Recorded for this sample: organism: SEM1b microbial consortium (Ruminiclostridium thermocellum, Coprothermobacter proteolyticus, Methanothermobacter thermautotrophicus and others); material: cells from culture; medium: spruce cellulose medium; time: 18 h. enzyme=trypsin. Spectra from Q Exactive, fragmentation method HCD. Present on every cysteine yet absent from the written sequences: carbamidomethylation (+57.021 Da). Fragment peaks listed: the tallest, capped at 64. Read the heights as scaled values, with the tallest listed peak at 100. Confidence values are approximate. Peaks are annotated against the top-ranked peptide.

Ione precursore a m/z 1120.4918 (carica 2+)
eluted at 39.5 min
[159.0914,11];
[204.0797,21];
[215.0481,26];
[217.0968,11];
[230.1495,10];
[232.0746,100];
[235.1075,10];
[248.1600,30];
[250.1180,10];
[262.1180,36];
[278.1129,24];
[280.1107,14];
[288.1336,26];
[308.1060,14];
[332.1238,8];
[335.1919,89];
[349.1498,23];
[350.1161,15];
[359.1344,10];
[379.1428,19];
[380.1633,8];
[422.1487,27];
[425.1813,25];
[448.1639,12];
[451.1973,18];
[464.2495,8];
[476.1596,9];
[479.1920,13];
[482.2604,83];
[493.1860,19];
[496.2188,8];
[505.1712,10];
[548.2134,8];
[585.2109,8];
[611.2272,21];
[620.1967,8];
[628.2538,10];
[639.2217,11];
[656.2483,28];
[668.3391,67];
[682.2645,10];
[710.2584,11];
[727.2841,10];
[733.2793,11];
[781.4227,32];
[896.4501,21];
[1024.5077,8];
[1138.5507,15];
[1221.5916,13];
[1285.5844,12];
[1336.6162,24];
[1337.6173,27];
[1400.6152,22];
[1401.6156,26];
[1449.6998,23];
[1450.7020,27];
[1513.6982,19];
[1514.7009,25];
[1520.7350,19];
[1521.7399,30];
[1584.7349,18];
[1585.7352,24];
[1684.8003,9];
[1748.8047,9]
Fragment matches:
159.0914 → W immonium
204.0797 → a2
230.1495 → y2-H2O
232.0746 → b2
235.1075 → int. YA
248.1600 → y2
250.1180 → int. NY-CO
262.1180 → int. FN
278.1129 → int. NY
280.1107 → int. CF-CO
308.1060 → int. CF
335.1919 → y3
349.1498 → int. NYA
379.1428 → b3
422.1487 → int. CFN
425.1813 → int. FNY
464.2495 → y4-H2O
476.1596 → b4-NH3
482.2604 → y4
493.1860 → b4
496.2188 → int. FNYA
505.1712 → int. DM[Oxidation]NQ
585.2109 → int. CFNY
628.2538 → a5
639.2217 → b5-NH3
656.2483 → b5
668.3391 → y5
710.2584 → b6-NH3
727.2841 → b6
781.4227 → y6
896.4501 → y7
1024.5077 → y8
1138.5507 → y9
1221.5916 → y10-CH4SO
1285.5844 → y10
1336.6162 → y11-CH4SO
1337.6173 → y11-CH4SO+i
1400.6152 → y11
1401.6156 → y11+i
1449.6998 → y12-CH4SO
1450.7020 → y12-CH4SO+i
1513.6982 → y12
1514.7009 → y12+i
1520.7350 → y13-CH4SO
1521.7399 → y13-CH4SO+i
1584.7349 → y13
1585.7352 → y13+i
Possible peptides:
1. ACFNYALDM[Oxidation]NQDLWFSTK | 99%
Modifications: oxidation on M9
Elemental formula: C100H142N24O31S2
Monoisotopic mass: 2238.9714 Da
Precursor error: -1.1 ppm
Bond coverage: 15 of 17
Taxon: Acetivibrio thermocellus